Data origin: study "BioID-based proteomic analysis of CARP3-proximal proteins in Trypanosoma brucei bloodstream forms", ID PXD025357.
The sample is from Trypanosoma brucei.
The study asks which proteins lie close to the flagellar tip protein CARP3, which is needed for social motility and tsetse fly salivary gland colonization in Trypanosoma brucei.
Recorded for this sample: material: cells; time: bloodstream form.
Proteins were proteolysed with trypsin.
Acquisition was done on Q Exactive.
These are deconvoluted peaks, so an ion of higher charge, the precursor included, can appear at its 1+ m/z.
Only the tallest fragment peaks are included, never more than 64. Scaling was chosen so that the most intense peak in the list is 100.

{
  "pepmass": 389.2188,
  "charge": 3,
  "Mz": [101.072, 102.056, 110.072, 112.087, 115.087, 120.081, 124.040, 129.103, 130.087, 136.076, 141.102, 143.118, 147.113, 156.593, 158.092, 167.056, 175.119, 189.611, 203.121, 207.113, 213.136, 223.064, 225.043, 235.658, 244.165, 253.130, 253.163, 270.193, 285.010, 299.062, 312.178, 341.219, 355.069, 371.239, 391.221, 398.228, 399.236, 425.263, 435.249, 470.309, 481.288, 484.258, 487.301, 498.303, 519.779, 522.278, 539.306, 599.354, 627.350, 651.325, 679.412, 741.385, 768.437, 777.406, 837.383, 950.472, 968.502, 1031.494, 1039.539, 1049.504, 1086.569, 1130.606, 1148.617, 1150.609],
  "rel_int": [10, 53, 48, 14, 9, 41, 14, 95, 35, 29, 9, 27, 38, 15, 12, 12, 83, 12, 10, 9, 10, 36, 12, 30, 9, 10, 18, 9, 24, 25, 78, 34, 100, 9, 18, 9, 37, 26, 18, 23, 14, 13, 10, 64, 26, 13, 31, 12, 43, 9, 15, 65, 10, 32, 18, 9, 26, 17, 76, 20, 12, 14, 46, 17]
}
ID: LREVENLHR 99%
Elemental formula: C49H84N18O15 | Theoretical neutral mass: 1164.6364 Da | Error: -1.5 ppm | Intensity explained: 39% | Backbone bonds with an ion: 7 of 8 | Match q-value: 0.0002 | Observed mass: 1164.635 Da | Stretches of unproven order: L1-R2
Assigned peaks:
y_1 175.119
y_2 312.178
y_2 2+ 156.593
y_3 425.263
y_3 2+ 213.136
y_4 539.306
b_2 270.193
b_3 399.236
b_4 498.303
b_5 627.350
b_6 741.385
y_1-NH3 158.092
y_4-NH3 522.278
y_5-NH3 651.325
b_2-NH3 253.163
a_3 371.239
a_4 470.309
a_5 599.354
imm E 102.056
imm H 110.072
imm R-NH3 112.087